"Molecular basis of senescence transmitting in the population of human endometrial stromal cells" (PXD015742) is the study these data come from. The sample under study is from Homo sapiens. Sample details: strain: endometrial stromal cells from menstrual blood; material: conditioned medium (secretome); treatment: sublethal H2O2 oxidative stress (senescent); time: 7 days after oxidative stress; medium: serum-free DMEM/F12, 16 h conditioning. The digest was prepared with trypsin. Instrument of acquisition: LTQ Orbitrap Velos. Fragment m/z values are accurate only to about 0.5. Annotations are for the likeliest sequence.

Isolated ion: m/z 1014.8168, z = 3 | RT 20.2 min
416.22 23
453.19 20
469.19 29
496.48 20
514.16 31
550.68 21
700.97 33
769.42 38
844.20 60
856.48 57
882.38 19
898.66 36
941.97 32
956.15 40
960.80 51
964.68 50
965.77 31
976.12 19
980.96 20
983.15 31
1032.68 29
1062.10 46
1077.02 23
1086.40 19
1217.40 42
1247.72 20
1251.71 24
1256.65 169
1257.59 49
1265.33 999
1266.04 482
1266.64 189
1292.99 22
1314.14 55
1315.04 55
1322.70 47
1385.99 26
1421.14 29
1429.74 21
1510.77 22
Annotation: 416.22 -> y4; 769.42 -> y7; 856.48 -> y8; 1429.74 -> y13; 898.66 -> y16++; 1062.10 -> y19++; 1265.33 -> y23++; 1385.99 -> y26++; 514.16 -> b6; 1247.72 -> b13; 1314.14 -> b25++
Best match: GSQGAIPPPDKAQHNDSEQTQSPQQPGSR
Assignment confidence: 90%
PTMs: none
Formula: C124H196N42O48
Calculated mass: 3041.4187 Da
Share of listed intensity explained: 45%
Bond coverage: 8 of 28
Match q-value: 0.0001
Species: Homo sapiens
Precursor neutral mass: 3041.429 Da